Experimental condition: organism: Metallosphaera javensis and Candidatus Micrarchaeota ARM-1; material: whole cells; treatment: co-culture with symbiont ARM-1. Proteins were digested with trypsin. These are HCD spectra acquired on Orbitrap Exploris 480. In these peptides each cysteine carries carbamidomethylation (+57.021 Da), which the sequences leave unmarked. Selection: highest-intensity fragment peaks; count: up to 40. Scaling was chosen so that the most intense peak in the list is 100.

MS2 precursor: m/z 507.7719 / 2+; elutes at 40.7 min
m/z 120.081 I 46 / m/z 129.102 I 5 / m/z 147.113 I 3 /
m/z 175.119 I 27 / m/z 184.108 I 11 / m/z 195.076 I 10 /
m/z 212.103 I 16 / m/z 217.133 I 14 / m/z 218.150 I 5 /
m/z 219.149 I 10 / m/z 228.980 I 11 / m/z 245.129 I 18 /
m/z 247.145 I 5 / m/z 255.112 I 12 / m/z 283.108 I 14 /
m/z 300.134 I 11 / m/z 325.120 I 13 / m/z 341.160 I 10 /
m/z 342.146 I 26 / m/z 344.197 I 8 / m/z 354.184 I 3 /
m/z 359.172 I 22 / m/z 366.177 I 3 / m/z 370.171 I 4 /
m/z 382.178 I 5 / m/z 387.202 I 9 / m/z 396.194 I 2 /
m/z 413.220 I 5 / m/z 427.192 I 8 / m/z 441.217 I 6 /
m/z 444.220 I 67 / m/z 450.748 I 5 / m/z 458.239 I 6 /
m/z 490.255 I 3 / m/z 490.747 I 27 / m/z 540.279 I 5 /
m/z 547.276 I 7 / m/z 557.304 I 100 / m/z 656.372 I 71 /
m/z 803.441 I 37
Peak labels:
175.119: y1 +R
387.202: y3 +PD
444.220: y4 +G
557.304: y5 +L
656.372: y6 +V
803.441: y7 +F
450.748: y8^2+ +P
212.103: b2 +NP
359.172: b3 +F
458.239: b4 +V
370.171: y3-NH3
427.192: y4-NH3
540.279: y5-NH3
195.076: b2-NH3
341.160: b3-H2O
342.146: b3-NH3
441.217: b4-NH3
184.108: a2
217.133: internal PF-CO
219.149: internal FV-CO
245.129: internal PF
247.145: internal FV
344.197: internal PFV
120.081: imm. F
Potential peptides:
#1 NPFVLGPDR (confidence 0.99)
Theoretical neutral mass: 1013.5294 Da
Error: -0.2 ppm
Intensity explained: 81%